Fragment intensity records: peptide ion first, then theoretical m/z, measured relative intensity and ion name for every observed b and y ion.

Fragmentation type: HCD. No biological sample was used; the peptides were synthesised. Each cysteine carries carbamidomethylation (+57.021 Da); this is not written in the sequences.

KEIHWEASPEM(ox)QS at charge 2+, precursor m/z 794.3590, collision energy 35
106.050;12 [y1], 234.108;45 [y2], 258.145;13 [b2], 371.229;31 [b3], 381.144;65 [y3], 412.208;6 [b6++]
447.727;10 [b7++], 491.243;25 [b8++], 508.288;96 [b4], 510.186;3 [y4], 539.769;15 [b9++], 604.291;37 [b10++]
607.239;83 [y5], 677.808;11 [b11++], 694.271;11 [y6], 694.367;49 [b5], 823.410;48 [b6], 894.447;48 [b7]
981.479;100 [b8], 1078.532;4 [b9], 1207.574;36 [b10], 1354.610;5 [b11]

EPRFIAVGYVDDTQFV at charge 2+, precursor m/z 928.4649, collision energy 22
118.086;3 [y1], 265.155;62 [y2], 383.204;4 [b3], 393.213;21 [y3], 494.261;8 [y4], 566.811;3 [b10++]
609.288;6 [y5], 643.356;26 [b5], 681.838;3 [b12++], 714.393;27 [b6], 732.362;21 [b13++], 796.391;64 [b14++]
813.462;49 [b7], 823.383;23 [y7], 869.925;100 [b15++], 986.447;5 [y8], 1033.547;29 [b9], 1043.468;37 [y9]
1132.615;28 [b10], 1142.536;15 [y10], 1213.573;15 [y11], 1247.642;9 [b11], 1362.669;9 [b12], 1463.717;13 [b13]
1591.775;16 [b14]

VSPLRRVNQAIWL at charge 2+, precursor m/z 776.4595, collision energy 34
132.102;7 [y1], 187.108;27 [b2], 318.181;93 [y2], 461.783;30 [b8++], 502.302;8 [y4], 525.812;43 [b9++]
561.331;97 [b10++], 578.341;8 [y9++], 617.873;100 [b11++], 683.409;45 [y11++], 710.912;81 [b12++], 726.925;21 [y12++]
999.573;12 [y8]

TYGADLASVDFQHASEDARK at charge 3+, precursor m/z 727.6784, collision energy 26
147.113;11 [y1], 265.118;22 [b2], 322.140;8 [b3], 374.251;4 [y3], 393.177;3 [b4], 457.228;3 [y8++]
621.288;4 [b6], 652.305;8 [y11++], 705.353;3 [y6], 745.355;21 [y13++], 780.874;28 [y14++], 837.416;10 [y15++]
894.929;26 [y16++], 930.448;18 [y17++], 958.958;100 [y18++], 1040.490;4 [y19++]

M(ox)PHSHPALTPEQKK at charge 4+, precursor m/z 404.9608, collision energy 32
147.113;29 [y1], 202.137;8 [y3++], 235.097;23 [b4++], 235.104;23 [b6+++], 245.095;21 [b2], 275.208;30 [y2]
303.626;10 [b5++], 315.184;53 [y5++], 337.866;49 [y9+++], 352.153;20 [b6++], 365.708;13 [y6++], 382.154;8 [b3]
387.671;100 [b7++], 403.266;30 [y3], 422.250;3 [y7++], 444.213;36 [b8++], 457.769;8 [y8++], 458.249;5 [y12+++]
469.186;16 [b4], 490.600;3 [y13+++], 494.737;13 [b9++], 506.295;12 [y9++], 532.309;29 [y4], 574.825;1 [y10++]
606.245;44 [b5], 618.341;1 [y11++], 629.362;85 [y5], 686.870;2 [y12++], 730.409;21 [y6], 774.335;5 [b7]
843.493;12 [y7], 887.419;2 [b8], 914.531;7 [y8], 1011.583;3 [y9]

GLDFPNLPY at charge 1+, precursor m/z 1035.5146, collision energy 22
171.113;1 [b2], 279.134;3 [y2], 286.140;1 [b3], 392.218;2 [y3], 433.208;2 [b4], 530.261;2 [b5]
603.314;44 [y5], 644.304;8 [b6], 750.382;7 [y6], 757.388;100 [b7], 854.441;3 [b8], 865.409;1 [y7]
978.493;1 [y8]

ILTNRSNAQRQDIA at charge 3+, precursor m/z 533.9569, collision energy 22
203.139;1 [y2], 227.175;19 [b2], 328.223;1 [b3], 401.214;1 [y7++], 435.743;1 [b8++], 602.326;1 [y5]
636.824;6 [y11++], 641.852;1 [b11++], 687.348;100 [y12++], 699.366;23 [b12++], 730.384;1 [y6], 743.890;22 [y13++]
755.908;16 [b13++]

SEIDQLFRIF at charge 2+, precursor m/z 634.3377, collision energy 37
166.086;24 [y1], 217.082;100 [b2], 279.170;7 [y2], 330.166;6 [b3], 435.271;31 [y3], 582.340;56 [y4]
695.424;43 [y5], 823.482;63 [y6], 938.509;96 [y7], 989.505;11 [b8], 1051.594;45 [y8]

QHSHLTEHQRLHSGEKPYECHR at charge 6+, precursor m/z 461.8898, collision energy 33
156.593;4 [y2++], 175.119;62 [y1], 236.608;34 [y3++], 266.125;5 [b2], 287.794;16 [y6+++], 312.178;39 [y2]
382.661;11 [y5++], 421.524;11 [y10+++], 431.187;76 [y6++], 472.209;100 [y3], 495.235;24 [y7++], 502.255;5 [b12+++]
531.266;10 [b13+++], 550.273;5 [b14+++], 556.939;6 [y13+++], 588.267;30 [y9++], 593.287;14 [b15+++], 599.625;12 [y14+++]
601.251;72 [y4], 631.783;15 [y10++], 645.311;20 [y15+++], 688.326;7 [y16+++], 722.008;5 [y17+++], 764.314;54 [y5]
861.367;80 [y6]

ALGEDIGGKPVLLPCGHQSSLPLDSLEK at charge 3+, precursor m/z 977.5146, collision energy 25
147.113;24 [y1], 185.128;24 [b2], 242.150;13 [b3], 276.155;25 [y2], 371.193;12 [b4], 389.239;8 [y3]
476.271;64 [y4], 486.219;46 [b5], 591.298;12 [y5], 599.304;30 [b6], 656.325;14 [b7], 677.354;15 [y12++]
704.383;3 [y6], 705.865;10 [y13++], 713.346;11 [b8], 801.435;78 [y7], 834.406;100 [y15++], 841.441;40 [b9]
857.951;10 [b17++], 890.949;21 [y16++], 914.519;12 [y8], 921.980;17 [b18++], 947.491;18 [y17++], 965.496;4 [b19++]
997.025;3 [y18++], 1001.551;18 [y9], 1009.012;4 [b20++], 1037.563;22 [b11], 1045.551;63 [y19++], 1065.554;18 [b21++]
1088.583;45 [y10], 1109.599;4 [y20++], 1138.109;8 [y21++], 1150.647;19 [b12], 1166.620;39 [y22++], 1216.642;19 [y11]
1223.162;6 [y23++], 1228.136;8 [b24++], 1263.731;51 [b13], 1271.652;7 [b25++], 1353.701;6 [y12], 1373.708;4 [y26++]
1392.715;5 [b27++], 1410.722;6 [y13], 1577.836;4 [b16], 1667.806;26 [y15], 1780.890;4 [y16]

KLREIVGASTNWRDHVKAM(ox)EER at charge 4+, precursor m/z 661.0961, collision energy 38
175.119;100 [y1], 264.169;14 [b4++], 304.162;65 [y2], 320.711;11 [b5++], 370.245;12 [b6++], 390.189;17 [y6++]
398.756;6 [b7++], 433.204;19 [y3], 434.274;15 [b8++], 439.724;8 [y7++], 508.253;8 [y8++], 527.330;13 [b4]
580.240;11 [y4], 588.648;8 [b15+++], 640.414;21 [b5], 651.277;42 [y5], 739.482;13 [b6], 756.426;11 [b13++]
779.372;26 [y6], 793.878;8 [y12++], 796.504;16 [b7], 813.939;69 [b14++], 844.402;10 [y13++], 867.541;11 [b8]
882.469;69 [b15++], 951.947;14 [y16++]

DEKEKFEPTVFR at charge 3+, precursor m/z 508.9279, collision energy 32
175.119;24 [y1], 245.077;10 [b2], 310.182;55 [y5++], 315.658;1 [b5++], 322.187;16 [y2], 389.193;6 [b6++]
421.256;24 [y3], 453.714;14 [b7++], 502.214;9 [b4], 512.285;5 [y8++], 522.303;35 [y4], 576.806;4 [y9++]
602.298;31 [b10++], 619.356;100 [y5], 630.309;5 [b5], 640.854;16 [y10++], 705.375;3 [y11++], 748.399;8 [y6]
777.378;4 [b6], 895.467;7 [y7], 906.420;7 [b7], 1023.562;2 [y8]

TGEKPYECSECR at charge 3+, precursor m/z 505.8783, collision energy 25
159.076;38 [b2], 276.116;9 [y4++], 335.150;16 [y2], 356.131;18 [y5++], 403.190;16 [b7++], 464.192;25 [y3]
483.205;10 [b8++], 551.224;81 [y4], 614.758;20 [y9++], 676.330;17 [b6], 679.279;54 [y10++], 707.790;100 [y11++]
711.255;43 [y5], 805.373;21 [b7]

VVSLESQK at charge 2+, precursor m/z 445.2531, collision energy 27
147.113;3 [y1], 199.144;24 [b2], 275.171;1 [y2], 286.176;3 [b3], 346.185;2 [y6++], 362.203;6 [y3]
395.719;2 [y7++], 491.246;7 [y4], 604.330;5 [y5], 691.362;100 [y6], 790.430;13 [y7]